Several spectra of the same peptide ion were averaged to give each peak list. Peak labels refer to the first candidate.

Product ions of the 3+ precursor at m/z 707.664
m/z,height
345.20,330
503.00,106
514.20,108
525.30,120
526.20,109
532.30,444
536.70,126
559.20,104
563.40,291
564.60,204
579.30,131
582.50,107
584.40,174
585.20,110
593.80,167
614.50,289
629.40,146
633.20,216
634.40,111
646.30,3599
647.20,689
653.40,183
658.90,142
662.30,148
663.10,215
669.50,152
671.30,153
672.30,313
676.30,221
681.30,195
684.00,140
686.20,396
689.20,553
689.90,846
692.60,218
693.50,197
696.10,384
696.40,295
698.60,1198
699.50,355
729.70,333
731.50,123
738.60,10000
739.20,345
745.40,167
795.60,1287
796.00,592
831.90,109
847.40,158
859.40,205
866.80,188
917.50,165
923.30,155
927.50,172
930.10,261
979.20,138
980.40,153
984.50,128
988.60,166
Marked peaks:
- y12^2, 689.90
- y13^2, 738.60
- y14^2, 795.60
- y17^2, 930.10
- b5, 532.30
- b6, 646.30
- b6 M+1, 647.20
Putative IDs:
1) FDPTANPPNYSGEDQVIEK (prob. 0.90)
Molecular formula: C93H137N23O34
Calculated monoisotopic mass: 2119.9698 Da
Share of listed intensity explained: 59%
Protein's organism: Schizosaccharomyces pombe
Order not fixed by the main ion series: F1-D2, P3-A5, P8-K19

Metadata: The sample derives from Schizosaccharomyces pombe. Frag. method: CID. Fragment masses are of low resolution, good to about 0.5 m/z.